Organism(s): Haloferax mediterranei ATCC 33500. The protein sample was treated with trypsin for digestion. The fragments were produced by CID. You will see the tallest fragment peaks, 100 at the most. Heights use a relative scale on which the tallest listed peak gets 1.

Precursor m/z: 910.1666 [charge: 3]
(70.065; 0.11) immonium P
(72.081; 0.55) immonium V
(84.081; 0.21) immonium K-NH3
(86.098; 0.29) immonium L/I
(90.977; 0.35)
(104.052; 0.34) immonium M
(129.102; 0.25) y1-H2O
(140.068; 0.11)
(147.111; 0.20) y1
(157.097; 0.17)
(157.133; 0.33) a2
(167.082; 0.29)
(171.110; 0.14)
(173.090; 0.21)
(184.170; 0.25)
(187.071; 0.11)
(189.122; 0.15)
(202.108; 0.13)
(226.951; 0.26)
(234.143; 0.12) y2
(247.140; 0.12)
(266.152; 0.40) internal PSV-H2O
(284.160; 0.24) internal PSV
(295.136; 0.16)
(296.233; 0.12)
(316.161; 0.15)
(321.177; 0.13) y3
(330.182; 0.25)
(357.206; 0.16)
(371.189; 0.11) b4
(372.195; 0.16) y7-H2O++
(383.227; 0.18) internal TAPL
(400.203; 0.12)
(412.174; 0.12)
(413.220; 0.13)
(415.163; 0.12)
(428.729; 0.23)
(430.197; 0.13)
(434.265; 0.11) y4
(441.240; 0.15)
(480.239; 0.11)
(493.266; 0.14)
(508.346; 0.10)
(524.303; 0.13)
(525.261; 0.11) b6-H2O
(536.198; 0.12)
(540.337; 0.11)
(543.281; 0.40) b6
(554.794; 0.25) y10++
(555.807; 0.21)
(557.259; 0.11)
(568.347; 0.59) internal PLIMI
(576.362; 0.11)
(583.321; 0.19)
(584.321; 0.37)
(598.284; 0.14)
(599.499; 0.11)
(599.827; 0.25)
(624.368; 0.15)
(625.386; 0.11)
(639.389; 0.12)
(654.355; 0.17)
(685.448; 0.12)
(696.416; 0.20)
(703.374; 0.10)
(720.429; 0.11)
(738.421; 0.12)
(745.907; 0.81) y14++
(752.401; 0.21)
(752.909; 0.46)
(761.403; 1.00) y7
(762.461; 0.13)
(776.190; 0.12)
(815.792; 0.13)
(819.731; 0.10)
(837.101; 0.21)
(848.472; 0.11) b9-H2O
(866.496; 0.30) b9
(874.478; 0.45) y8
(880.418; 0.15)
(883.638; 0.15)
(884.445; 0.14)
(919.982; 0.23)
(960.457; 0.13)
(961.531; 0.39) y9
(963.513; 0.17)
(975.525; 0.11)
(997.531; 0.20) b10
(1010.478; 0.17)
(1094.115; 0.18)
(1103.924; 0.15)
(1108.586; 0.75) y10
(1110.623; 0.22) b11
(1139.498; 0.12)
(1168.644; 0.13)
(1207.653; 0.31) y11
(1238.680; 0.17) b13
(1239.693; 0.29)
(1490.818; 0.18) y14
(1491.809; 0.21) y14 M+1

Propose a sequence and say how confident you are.
1. AIGETAPLIMIGAPSVVFSLPTELSSK	99%

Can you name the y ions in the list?
y1, y2, y3, y4, y7, y8, y9, y10, y11 and y14.

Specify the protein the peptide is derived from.
Phosphate transport system permease protein PstA (pstA2, I3R761), residues 462 to 488.

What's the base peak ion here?
m/z 761.403 is identified as y7, representing the last 7 residues (PTELSSK), charge 1+.

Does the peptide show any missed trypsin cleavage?
Missed sites: 0.